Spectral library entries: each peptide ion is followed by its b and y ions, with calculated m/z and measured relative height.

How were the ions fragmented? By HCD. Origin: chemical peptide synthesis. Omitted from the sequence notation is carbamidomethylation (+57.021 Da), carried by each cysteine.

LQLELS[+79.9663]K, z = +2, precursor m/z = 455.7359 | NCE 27
147.113 ... 4 y1
242.150 ... 100 b2
314.111 ... 3 y2
355.234 ... 7 b3
399.194 ... 2 y6^2+
427.195 ... 2 y3
484.277 ... 3 b4
556.238 ... 4 y4
669.322 ... 49 y5
797.380 ... 2 y6

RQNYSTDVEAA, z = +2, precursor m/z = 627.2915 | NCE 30
161.092 ... 36 y2
285.167 ... 3 b2
290.135 ... 5 y3
325.156 ... 5 b5^2+
399.210 ... 3 b3
433.194 ... 20 b7^2+
482.728 ... 12 b8^2+
547.249 ... 8 b9^2+
562.273 ... 16 b4
582.768 ... 2 b10^2+
649.305 ... 10 b5
750.353 ... 12 b6
865.380 ... 100 b7
964.448 ... 50 b8
1093.491 ... 51 b9
1164.528 ... 2 b10

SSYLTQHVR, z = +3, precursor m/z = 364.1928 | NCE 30
175.071 ... 16 b2
175.119 ... 25 y1
206.127 ... 3 y3^2+
270.156 ... 3 y4^2+
274.187 ... 15 y2
320.680 ... 27 y5^2+
377.222 ... 22 y6^2+
411.246 ... 39 y3
458.754 ... 6 y7^2+
539.305 ... 36 y4
640.353 ... 100 y5
753.437 ... 33 y6

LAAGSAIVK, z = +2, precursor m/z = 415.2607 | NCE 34
147.113 ... 23 y1
185.128 ... 86 b2
246.181 ... 47 y2
256.166 ... 4 b3
359.265 ... 22 y3
400.219 ... 37 b5
430.302 ... 10 y4
471.256 ... 14 b6
517.334 ... 9 y5
574.356 ... 40 y6
645.393 ... 100 y7
716.430 ... 65 y8

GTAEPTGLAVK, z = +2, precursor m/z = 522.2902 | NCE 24
147.113 ... 3 y1
159.076 ... 9 b2
230.114 ... 5 b3
246.181 ... 1 y2
317.218 ... 4 y3
343.216 ... 22 y7^2+
359.156 ... 20 b4
443.256 ... 2 y9^2+
487.324 ... 2 y5
588.372 ... 2 y6
685.424 ... 100 y7
814.467 ... 13 y8
885.504 ... 16 y9

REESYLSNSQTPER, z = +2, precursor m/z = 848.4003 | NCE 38
175.119 ... 100 y1
286.151 ... 18 b2
401.214 ... 28 y3
415.194 ... 17 b3
665.289 ... 28 b5
717.353 ... 15 y6
778.373 ... 34 b6
831.396 ... 47 y7
865.405 ... 16 b7
918.428 ... 53 y8
979.448 ... 34 b8
1031.512 ... 36 y9
1066.480 ... 31 b9
1194.539 ... 41 b10
1281.607 ... 53 y11
1295.586 ... 29 b11
1410.650 ... 26 y12
1521.682 ... 23 b13
1539.692 ... 26 y13

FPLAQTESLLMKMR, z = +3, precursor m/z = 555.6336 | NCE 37
175.119 ... 24 y1
245.128 ... 23 b2
306.159 ... 21 y2
339.693 ... 8 y5^2+
358.213 ... 3 b3
396.235 ... 6 y6^2+
429.250 ... 3 b4
434.254 ... 43 y3
439.751 ... 10 y7^2+
504.272 ... 6 y8^2+
554.796 ... 13 y9^2+
557.308 ... 6 b5
565.295 ... 100 y4
618.826 ... 13 y10^2+
654.344 ... 35 y11^2+
678.379 ... 77 y5
680.371 ... 6 b12^2+
710.886 ... 11 y12^2+
759.413 ... 7 y13^2+
791.463 ... 22 y6
878.495 ... 55 y7
1007.538 ... 30 y8
1108.585 ... 53 y9
1236.644 ... 9 y10
1307.681 ... 9 y11

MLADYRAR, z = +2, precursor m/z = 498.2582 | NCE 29
175.119 ... 15 y1
245.132 ... 21 b2
246.156 ... 6 y2
283.164 ... 100 y4^2+
316.169 ... 1 b3
340.677 ... 4 y5^2+
376.196 ... 8 y6^2+
431.196 ... 4 b4
432.738 ... 18 y7^2+
565.320 ... 10 y4
680.347 ... 6 y5
750.360 ... 4 b6
751.385 ... 15 y6
821.397 ... 3 b7
864.469 ... 4 y7